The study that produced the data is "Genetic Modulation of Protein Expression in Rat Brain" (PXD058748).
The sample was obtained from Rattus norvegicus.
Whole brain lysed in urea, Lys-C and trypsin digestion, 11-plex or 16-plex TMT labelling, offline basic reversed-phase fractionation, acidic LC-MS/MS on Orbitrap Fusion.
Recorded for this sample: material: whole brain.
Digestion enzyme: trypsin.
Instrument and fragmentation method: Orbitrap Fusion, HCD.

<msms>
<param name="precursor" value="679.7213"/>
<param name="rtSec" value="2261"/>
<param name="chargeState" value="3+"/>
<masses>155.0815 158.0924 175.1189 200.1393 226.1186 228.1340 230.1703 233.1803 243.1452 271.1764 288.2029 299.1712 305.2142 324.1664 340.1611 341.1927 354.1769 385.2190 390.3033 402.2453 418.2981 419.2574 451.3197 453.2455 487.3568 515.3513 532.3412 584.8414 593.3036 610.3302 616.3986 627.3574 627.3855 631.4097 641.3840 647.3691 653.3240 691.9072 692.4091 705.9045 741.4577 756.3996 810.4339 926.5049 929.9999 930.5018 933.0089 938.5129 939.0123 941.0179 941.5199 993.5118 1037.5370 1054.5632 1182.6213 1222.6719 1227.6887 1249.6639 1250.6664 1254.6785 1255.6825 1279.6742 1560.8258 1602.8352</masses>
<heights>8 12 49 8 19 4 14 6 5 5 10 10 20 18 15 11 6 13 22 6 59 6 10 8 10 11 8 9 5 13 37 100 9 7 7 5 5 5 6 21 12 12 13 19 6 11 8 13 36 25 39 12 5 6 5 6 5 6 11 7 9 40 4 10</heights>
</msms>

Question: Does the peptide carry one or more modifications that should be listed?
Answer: Yes. Mods: a TMTpro tag on the N-terminus.

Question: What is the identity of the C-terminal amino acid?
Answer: Arginine, i.e. R.

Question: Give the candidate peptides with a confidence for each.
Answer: [+304.2071]-LPSRPGAQGIEPQNLR, confident

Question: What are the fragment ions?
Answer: 175.1189 (y1), 288.2029 (y2), 402.2453 (y3), 627.3574 (y5), 756.3996 (y6), 926.5049 (y8), 1054.5632 (y9), 1182.6213 (y11), 1279.6742 (y12), 810.4339 (y15^2+), 418.2981 (b1), 515.3513 (b2), 584.8414 (b9^2+), 641.3840 (b10^2+), 705.9045 (b11^2+), 158.0924 (y1-NH3), 271.1764 (y2-NH3), 385.2190 (y3-NH3), 610.3302 (y5-NH3), 1037.5370 (y9-NH3), 1602.8352 (y15-NH3), 741.4577 (b4-NH3), 390.3033 (a1), 487.3568 (a2), 155.0815 (internal PG), 200.1393 (internal NL-CO), 226.1186 (internal PQ), 228.1340 (internal NL), 299.1712 (internal QGI), 340.1611 (internal PQN), 341.1927 (internal PSR), 354.1769 (internal PGAQ), 453.2455 (internal PQNL), 305.2142 (tag ion)

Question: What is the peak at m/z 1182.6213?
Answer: That peak, m/z 1182.6213, is y11: the last 11 residues (GAQGIEPQNLR), charge 1+.

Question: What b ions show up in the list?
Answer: b1, b2, b9, b10 and b11.

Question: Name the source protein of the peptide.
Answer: GATA zinc finger domain containing 2B (Gatad2b, A0A0G2JZR6), residues 230 to 245.